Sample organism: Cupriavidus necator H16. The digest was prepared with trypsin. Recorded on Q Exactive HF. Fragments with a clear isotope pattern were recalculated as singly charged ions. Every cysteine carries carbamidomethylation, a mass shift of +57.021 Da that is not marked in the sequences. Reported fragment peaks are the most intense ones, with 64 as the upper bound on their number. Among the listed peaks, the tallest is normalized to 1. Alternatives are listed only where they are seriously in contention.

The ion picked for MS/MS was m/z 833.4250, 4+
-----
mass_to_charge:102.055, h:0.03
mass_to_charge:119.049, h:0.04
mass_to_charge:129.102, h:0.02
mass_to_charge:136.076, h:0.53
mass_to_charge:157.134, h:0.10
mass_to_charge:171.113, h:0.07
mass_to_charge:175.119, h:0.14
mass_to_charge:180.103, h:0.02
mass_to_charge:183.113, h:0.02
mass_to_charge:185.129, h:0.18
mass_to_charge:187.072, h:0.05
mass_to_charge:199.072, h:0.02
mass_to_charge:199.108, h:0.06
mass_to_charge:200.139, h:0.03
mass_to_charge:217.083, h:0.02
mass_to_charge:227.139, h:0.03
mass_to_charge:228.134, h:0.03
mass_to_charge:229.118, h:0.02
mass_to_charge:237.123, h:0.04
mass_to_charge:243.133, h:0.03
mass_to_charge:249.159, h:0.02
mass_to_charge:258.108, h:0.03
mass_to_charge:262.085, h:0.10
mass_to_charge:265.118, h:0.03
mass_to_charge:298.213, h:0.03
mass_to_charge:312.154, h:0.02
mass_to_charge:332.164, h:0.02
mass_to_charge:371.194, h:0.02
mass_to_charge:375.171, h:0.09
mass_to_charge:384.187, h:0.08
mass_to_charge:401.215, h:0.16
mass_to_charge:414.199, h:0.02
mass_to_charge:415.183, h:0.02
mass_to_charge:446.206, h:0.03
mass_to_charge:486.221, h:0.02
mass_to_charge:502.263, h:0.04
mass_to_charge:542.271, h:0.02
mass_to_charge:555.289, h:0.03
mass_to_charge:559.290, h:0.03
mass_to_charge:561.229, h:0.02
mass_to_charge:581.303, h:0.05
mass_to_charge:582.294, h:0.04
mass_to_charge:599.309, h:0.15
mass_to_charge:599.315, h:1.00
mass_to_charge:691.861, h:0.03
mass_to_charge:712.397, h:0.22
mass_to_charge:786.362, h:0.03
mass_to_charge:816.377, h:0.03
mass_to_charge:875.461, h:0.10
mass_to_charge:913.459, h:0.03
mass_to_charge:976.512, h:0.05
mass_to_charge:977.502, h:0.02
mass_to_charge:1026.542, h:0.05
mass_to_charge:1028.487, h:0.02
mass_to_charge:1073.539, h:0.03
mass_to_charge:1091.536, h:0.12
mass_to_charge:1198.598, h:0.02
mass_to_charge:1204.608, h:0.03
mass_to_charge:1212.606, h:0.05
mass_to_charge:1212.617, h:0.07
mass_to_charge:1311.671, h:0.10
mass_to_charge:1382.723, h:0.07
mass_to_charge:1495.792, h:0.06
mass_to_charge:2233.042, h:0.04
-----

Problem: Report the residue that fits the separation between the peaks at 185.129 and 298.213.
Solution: The peaks are 113.084 apart, matching leucine or isoleucine (L/I) with residue mass 113.084.

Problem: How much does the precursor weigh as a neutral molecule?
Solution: Taking the proton mass 1.00728 off the m/z and then multiplying by 4 gives 3329.671 Da.

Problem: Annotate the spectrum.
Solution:
175.119,y1 +R
401.215,y3 +PE
502.263,y4 +T
599.315,y5 +P
712.397,y6 +I
875.461,y7 +Y
976.512,y8 +T
1091.536,y9 +D
1204.608,y10 +L
185.129,b2 +LA
298.213,b3 +L
599.309,b6 +EGD
913.459,b9 +KGE
1026.542,b10 +L
1212.606,b12 +GE
1311.671,b13 +V
1382.723,b14 +A
691.861,b14++
1495.792,b15 +I
384.187,y3-NH3
582.294,y5-NH3
1073.539,y9-H2O
581.303,b6-H2O
157.134,a2
171.113,int(LG)
187.072,int(EG)
199.072,int(DT-H2O)
199.108,int(PT)
200.139,int(NL-CO)
217.083,int(DT)
228.134,int(NL)
229.118,int(EV)
237.123,int(TY-CO)
243.133,int(LE)
258.108,int(ADA)
262.085,int(M[Oxidation]N)
265.118,int(TY)
332.164,int(AIM[Oxidation])
371.194,int(ALEG)
375.171,int(IM[Oxidation]N)
414.199,int(NLAD)
415.183,int(LEGD)
446.206,int(AIM[Oxidation]N)
102.055,imm. E
136.076,imm. Y

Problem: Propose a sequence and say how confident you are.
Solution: LALEGDKGELGEVAIM[Oxidation]NLADALDTYIPTPER
Confidence: high
Other contenders: nothing close

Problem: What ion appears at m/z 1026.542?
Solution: Identity of m/z 1026.542: b10 - the first 10 residues (LALEGDKGEL), charge 1+.

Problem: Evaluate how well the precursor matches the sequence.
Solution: The calculated m/z is 833.4248, so the error is +0.2 ppm.

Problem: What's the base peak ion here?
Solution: You are looking at y5 at m/z 599.315, which corresponds to the last 5 residues (PTPER), charge 1+.